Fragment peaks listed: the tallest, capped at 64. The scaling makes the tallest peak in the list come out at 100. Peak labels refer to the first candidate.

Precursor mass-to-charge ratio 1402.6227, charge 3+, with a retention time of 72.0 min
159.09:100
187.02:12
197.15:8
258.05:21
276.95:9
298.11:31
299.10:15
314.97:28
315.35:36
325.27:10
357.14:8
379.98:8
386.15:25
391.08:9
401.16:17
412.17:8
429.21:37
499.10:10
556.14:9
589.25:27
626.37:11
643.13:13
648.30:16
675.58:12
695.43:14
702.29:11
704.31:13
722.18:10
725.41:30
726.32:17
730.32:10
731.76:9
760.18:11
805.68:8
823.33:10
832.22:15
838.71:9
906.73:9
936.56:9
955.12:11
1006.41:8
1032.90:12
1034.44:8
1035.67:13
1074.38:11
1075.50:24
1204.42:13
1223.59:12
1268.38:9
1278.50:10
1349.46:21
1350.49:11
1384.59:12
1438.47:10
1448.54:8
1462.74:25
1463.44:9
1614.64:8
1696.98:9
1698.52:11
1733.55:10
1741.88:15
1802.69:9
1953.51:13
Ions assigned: 429.21: y4; 589.25: y5 +C(+57.02); 704.31: y6 +D; 1074.38: y9 +ELK; 1349.46: y11 +C(+57.02)D; 1462.74: y12 +I; 731.76: y12^2; 722.18: y18^3; 760.18: y19^3 +N; 1075.50: y27^3; 401.16: b3 +DVW; 626.37: b5 +KP; 725.41: b6 +V; 1223.59: b10; 936.56: b15^2; 197.15: b2-H2O; 187.02: a2; 412.17: y4-NH3 or b7^2; 1032.90: y17^2 or y26^3; 159.09: immonium W; 726.32: b6 isotope; 1350.49: y11 isotope
ID: DVWKPVPC(+57.02)QIC(+57.02)VC(+57.02)DNGNVLC(+57.02)DDVIC(+57.02)DELKDC(+57.02)PNAK
Confidence: very likely, 90%
Other contenders: nothing close
PTMs: carbamidomethylation on C8, carbamidomethylation on C11, carbamidomethylation on C13, carbamidomethylation on C20, carbamidomethylation on C25 and carbamidomethylation on C31
Precursor mass error: +0.2 ppm
Matched intensity: 45%
Cleavages seen: 14 of 34
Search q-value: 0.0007
Observed mass: 4204.846 Da
Residues whose order the peaks leave open: D1-W3, K4-P5, P7-C8, Q9-I10, C11-N15, V18-V23, C25-D26, E27-K29, P32-K35

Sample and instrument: The digesting enzyme was trypsin. The fragmentation method was HCD. Fragment m/z values are accurate only to about 0.5.